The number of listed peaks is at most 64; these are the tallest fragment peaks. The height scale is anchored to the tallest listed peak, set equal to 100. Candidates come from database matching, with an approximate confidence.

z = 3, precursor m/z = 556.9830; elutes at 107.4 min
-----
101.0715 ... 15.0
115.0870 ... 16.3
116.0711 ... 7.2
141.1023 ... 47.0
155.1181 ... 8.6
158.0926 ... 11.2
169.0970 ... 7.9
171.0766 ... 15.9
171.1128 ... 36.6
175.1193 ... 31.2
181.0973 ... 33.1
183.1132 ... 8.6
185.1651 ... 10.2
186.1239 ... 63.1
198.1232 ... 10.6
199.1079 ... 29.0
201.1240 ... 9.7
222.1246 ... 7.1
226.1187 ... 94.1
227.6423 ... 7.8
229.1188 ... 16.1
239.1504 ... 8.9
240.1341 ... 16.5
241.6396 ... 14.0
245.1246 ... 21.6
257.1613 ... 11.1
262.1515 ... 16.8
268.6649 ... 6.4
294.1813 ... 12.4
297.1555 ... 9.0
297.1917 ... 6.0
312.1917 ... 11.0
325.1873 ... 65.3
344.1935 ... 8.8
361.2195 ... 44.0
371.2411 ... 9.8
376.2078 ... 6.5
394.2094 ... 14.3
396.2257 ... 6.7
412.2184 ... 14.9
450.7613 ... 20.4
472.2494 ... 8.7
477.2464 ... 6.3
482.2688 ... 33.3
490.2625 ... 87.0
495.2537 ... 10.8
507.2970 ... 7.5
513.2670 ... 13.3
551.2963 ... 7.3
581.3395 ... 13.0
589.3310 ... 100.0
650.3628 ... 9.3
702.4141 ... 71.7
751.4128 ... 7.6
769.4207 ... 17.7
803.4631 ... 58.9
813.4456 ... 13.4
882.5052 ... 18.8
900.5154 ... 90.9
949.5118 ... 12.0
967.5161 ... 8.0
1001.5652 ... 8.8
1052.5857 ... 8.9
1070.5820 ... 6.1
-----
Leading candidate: (cam)-KAPQVSTPTLVEVSR (confidence 0.80); K(cam)APQVSTPTLVEVSR (confidence 0.05)
Protein match: Albumin (ALB, P49822)
Annotation (top candidate):
ion	m/z
Imm-Q	101.0715
y1-NH3	158.0926
b3-NH3++	169.0970
int(TP-CO)	171.1128
y1	175.1193
int(TP-H2O)	181.0973
b1	186.1239
int(PQ-CO)	198.1232
int(TP)	199.1079
int(VE-CO)	201.1240
int(PQ)	226.1187
int(VE)	229.1188
b2-H2O	239.1504
b2-NH3	240.1341
b4++	241.6396
y2-NH3	245.1246
b2	257.1613
y2	262.1515
int(PTL-H2O)	294.1813
int(APQ)	297.1555
int(PTL)	312.1917
int(PQV)	325.1873
y3-NH3	344.1935
y3	361.2195
b7-H2O++	376.2078
int(APQV)	396.2257
int(PQVS)	412.2184
y8++	450.7613
y4-H2O	472.2494
b4	482.2688
y4	490.2625
int(PQVST)	513.2670
b5	581.3395
y5	589.3310
b6-H2O	650.3628
y6	702.4141
b7-H2O	751.4128
b7	769.4207
y7	803.4631
y8-H2O	882.5052
y8	900.5154
b9-H2O	949.5118
b9	967.5161
y9	1001.5652
y10-H2O	1070.5820

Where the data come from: The specimen is from Canis lupus familiaris. Experimental condition: material: serum; extract: SCX elution 100 mM NH4HCO3. The protease used was trypsin. Instrument for these spectra: Q Exactive.